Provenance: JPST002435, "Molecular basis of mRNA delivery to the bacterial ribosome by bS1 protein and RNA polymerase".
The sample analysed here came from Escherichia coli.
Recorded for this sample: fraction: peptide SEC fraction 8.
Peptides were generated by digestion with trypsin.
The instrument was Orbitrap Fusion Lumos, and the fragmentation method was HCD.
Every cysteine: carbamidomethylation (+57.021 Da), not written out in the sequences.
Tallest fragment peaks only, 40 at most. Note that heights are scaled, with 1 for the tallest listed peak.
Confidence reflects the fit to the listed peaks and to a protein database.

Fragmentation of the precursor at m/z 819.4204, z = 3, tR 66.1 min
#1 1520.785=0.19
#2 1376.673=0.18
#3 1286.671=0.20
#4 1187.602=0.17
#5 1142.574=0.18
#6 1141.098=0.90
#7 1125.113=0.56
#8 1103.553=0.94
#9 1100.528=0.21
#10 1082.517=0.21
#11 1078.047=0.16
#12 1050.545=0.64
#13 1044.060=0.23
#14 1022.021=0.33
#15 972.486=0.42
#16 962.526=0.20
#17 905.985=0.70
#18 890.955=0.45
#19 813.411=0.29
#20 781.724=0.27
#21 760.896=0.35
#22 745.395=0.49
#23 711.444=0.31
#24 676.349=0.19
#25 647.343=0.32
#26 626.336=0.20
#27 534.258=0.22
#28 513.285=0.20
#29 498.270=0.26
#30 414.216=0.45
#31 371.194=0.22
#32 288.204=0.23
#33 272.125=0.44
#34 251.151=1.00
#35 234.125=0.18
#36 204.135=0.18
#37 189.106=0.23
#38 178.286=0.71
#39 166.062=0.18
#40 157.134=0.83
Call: LHYVYPYPHVDDVIPLMAEGK
ID confidence: fairly confident
Theoretical neutral mass: 2455.2246 Da; Precursor mass error: +6.0 ppm; Intensity explained: 42%; Bond coverage: 10 of 20; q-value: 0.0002; Taxon: Escherichia coli; Observed mass: 2455.239 Da; Residues whose order the peaks leave open: P6-Y7, P8-H9, D11-I14, P15-E19, G20-K21
Fragment annotation: 204.135 y2, 251.151 b2, 414.216 b3, 513.285 b4, 676.349 b5, 745.395 y7, 760.896 y14++, 781.724 y20+++, 813.411 prec-H2O+++, 890.955 y16++, 972.486 y17++, 1022.021 y18++, 1103.553 y19++, 1187.602 y11, 1286.671 y12, 1520.785 y14